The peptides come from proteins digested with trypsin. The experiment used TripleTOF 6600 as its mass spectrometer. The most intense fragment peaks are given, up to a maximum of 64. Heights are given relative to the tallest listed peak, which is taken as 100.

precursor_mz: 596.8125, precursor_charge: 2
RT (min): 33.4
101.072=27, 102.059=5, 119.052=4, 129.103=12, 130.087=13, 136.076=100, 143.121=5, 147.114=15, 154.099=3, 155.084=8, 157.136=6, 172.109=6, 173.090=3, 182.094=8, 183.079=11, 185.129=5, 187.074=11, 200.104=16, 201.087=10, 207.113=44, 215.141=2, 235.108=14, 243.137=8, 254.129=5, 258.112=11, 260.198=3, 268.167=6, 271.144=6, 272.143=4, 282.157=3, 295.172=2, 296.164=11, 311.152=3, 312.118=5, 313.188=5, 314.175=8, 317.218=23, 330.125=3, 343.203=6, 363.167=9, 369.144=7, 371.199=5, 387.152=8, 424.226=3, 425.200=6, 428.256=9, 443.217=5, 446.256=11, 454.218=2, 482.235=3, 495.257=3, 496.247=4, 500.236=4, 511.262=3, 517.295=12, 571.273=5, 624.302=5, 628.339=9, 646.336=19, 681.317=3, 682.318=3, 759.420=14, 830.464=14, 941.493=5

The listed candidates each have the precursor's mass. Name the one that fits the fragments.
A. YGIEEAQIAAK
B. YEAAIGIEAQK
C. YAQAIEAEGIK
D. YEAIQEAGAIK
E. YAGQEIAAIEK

Selected: C, YAQAIEAEGIK. Matched b and y fragment ions: 1 for A, 1 for B, 10 for C, 2 for D and 2 for E.

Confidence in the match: 0.99
Ions assigned: y1 147.114 | y2 260.198 | y3 317.218 | y4 446.256 | y5 517.295 | y6 646.336 | y7 759.420 | y8 830.464 | b2 235.108 | b3 363.167 | y1-H2O 129.103 | y1-NH3 130.087 | y4-H2O 428.256 | y6-H2O 628.339 | y9-NH3 941.493 | a2 207.113 | int. AQ-CO 172.109 | int. EA-CO 173.090 | int. AI 185.129 | int. AQ 200.104 | int. EA 201.087 | int. QAI 313.188 | int. EAEG 387.152 | int. IEAE 443.217 | Q immonium 101.072 | Y immonium 136.076